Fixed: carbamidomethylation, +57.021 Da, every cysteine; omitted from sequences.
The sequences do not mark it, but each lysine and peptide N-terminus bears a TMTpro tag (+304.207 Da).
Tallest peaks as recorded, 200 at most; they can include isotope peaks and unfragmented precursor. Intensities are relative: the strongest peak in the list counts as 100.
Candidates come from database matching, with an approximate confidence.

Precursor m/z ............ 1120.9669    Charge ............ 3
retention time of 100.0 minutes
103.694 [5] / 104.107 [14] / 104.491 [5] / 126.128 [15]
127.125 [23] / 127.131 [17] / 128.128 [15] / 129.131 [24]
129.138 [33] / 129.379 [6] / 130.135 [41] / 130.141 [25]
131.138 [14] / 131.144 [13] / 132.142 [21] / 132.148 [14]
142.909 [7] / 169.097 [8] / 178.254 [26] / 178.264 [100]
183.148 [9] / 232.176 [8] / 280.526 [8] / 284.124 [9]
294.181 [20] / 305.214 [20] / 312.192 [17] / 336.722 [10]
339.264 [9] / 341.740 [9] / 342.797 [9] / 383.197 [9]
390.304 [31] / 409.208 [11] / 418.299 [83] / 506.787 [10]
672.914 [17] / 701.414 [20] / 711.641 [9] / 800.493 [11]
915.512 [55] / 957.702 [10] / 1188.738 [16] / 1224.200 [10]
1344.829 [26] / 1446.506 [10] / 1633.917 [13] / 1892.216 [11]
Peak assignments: 1188.738 y8, 1344.829 y10 +GV, 672.914 y10 2+, 1633.917 y13 +SSD, 418.299 b1 +I, 701.414 b4 +PAD, 915.512 b6 +VD, 390.304 a1, 169.097 int PA, 284.124 int PAD, 294.181 int PLT-H2O, 312.192 int PLT, 305.214 tag ion, 126.128 reporter, 127.125 reporter, 127.131 reporter, 128.128 reporter, 129.131 reporter, 129.138 reporter, 130.135 reporter, 130.141 reporter, 131.138 reporter, 131.144 reporter, 132.142 reporter, 132.148 reporter
Best match: IPADVDPLTITSSLSSDGVLTVNGPRK - 0.90
Mods: only the fixed ones
Calculated mass: 3359.8797 Da
Precursor error: -0.3 ppm
Organism: Mus musculus
Precursor neutral mass: 3359.879 Da
Residues the ladder does not order: P2-D4, V5-D6, P7-L14, S15-D17, G18-V19, L20-K27

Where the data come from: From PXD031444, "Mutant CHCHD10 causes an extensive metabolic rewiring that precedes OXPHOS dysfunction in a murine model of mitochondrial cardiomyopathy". Material from Mus musculus was analysed. Recorded for this sample: material: heart. enzyme=trypsin. Peptides were fragmented with HCD and the spectra were recorded on Orbitrap Fusion Lumos.